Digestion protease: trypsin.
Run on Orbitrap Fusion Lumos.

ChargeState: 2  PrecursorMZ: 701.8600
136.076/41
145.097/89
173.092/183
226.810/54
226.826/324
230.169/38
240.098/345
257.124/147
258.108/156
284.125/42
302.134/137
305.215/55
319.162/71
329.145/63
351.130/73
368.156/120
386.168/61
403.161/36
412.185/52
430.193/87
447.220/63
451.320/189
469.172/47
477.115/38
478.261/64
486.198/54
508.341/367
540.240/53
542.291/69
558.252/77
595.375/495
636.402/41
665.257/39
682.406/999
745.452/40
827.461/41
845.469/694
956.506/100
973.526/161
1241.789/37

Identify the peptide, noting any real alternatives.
{"TAEQQYSSGK[TMTpro]": 0.99}

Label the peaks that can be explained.
- 136.076: Imm-Y
- 145.097: a(2)
- 173.092: b(2)
- 240.098: int(EQ-H2O)
- 257.124: int(QQ)
- 258.108: int(EQ)
- 284.125: b(3)-H2O
- 302.134: b(3)
- 305.215: intact tag
- 329.145: int(AEQ)
- 368.156: int(EQQ-H2O)
- 386.168: int(EQQ)
- 412.185: b(4)-H2O
- 430.193: b(4)
- 451.320: y(1)
- 478.261: y(6)-H2O++
- 508.341: y(2)
- 540.240: b(5)-H2O
- 542.291: y(7)-H2O++
- 558.252: b(5)
- 595.375: y(3)
- 682.406: y(4)
- 827.461: y(5)-H2O
- 845.469: y(5)
- 956.506: y(6)-NH3
- 973.526: y(6)

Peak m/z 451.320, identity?
That peak, m/z 451.320, is y(1): the last residue (K), charge 1+.